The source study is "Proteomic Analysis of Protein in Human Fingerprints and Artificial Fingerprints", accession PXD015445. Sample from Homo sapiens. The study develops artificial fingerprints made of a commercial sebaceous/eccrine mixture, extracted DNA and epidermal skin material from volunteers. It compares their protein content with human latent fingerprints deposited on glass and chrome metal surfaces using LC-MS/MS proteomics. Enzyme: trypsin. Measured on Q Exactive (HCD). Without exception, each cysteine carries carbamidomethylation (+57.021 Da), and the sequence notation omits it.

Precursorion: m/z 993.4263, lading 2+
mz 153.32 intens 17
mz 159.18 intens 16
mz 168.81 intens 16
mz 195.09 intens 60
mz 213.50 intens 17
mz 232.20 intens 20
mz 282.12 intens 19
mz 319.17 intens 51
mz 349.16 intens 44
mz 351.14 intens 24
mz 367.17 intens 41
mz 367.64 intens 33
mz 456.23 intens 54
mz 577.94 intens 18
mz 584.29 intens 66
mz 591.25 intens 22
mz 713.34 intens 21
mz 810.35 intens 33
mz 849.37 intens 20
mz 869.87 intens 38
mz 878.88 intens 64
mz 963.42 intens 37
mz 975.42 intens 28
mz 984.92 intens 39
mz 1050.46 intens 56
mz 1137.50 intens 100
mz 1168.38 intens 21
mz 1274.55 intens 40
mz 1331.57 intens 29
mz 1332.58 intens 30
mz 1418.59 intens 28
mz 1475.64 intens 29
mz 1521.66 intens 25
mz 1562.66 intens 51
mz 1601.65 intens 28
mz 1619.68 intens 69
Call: TQHGSGSGHSSSYEQHGSR - 99%
Elemental formula: C78H116N30O32; Bonds covered: 14 of 18; From protein: Hornerin (HRNR, Q86YZ3)
Annotation: 1137.50 y10 | 1619.68 y16 | 584.29 y5 | 878.88 y17(2+) | 195.09 internal-HG | 1050.46 y9 | 456.23 y4 | 1562.66 y15 | 319.17 y3 | 349.16 b3-H2O | 367.17 b3 | 1274.55 y11 | 984.92 precursor-NH3(2+) | 869.87 y17-H2O(2+) | 963.42 y8 | 810.35 y16(2+) | 1332.58 y12 iso1 | 1331.57 y12 | 1475.64 y14 | 1601.65 y16-H2O | 1418.59 y13 | 713.34 y6 | 849.37 b9 | 282.12 internal-HGS